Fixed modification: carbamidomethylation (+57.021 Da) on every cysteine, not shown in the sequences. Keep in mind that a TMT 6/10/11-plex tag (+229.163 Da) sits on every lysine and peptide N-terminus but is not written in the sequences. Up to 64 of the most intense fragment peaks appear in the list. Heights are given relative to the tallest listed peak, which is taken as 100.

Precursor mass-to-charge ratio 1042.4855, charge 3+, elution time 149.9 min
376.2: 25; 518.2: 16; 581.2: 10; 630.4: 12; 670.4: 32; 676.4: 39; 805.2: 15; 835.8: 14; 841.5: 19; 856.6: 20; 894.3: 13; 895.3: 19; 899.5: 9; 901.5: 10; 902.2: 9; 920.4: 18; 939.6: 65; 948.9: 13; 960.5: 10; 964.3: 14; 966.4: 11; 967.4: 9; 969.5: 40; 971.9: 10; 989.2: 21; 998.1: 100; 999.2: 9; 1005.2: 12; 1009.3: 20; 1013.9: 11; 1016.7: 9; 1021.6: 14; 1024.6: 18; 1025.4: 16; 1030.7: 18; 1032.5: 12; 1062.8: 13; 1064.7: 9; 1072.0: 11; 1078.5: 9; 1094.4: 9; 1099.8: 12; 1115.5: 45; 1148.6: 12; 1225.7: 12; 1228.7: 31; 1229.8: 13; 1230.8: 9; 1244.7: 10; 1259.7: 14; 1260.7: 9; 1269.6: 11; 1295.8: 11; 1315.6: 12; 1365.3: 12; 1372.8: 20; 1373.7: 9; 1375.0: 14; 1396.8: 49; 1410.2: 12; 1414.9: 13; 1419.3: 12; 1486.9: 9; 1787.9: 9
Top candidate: YFTLFMNLLNDCSEVEDESAQTGGR
Est. probability: 0.90
Also possible: -
Elemental formula: C131[13C]4H206N33[15N]O47S2 | Precursor error: +0.8 ppm | Bond coverage: 12 of 24 | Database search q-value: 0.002 | Organism: Homo sapiens | Observed mass: 3124.435 Da | Order not shown by the fragments: Y1-F5, N7-L8, D11-E14, V15-E16, Q21-T22, G23-R25
Ion assignments:
- y7, 676.4
- b9, 1372.8
- y9, 920.4
- y5, 518.2
- y8, 805.2
- b8, 1259.7
- b18 2+, 1225.7
- y12-H2O 2+ or b8 2+, 630.4
- b22-H2O 2+, 1410.2
- y11, 1148.6
- b6, 1032.5
- b22 2+, 1419.3
- b19 2+, 1269.6
- b20-H2O 2+, 1295.8
- b5, 901.5
- b9 isotope, 1373.7
- b10, 1486.9
- b8 isotope, 1260.7

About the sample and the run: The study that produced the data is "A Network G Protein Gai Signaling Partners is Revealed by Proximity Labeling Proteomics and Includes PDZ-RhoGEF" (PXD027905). Organism(s): Homo sapiens. The digest was prepared with trypsin. How were the spectra acquired? On Orbitrap Fusion, using CID. Fragment tolerance: 0.5 m/z.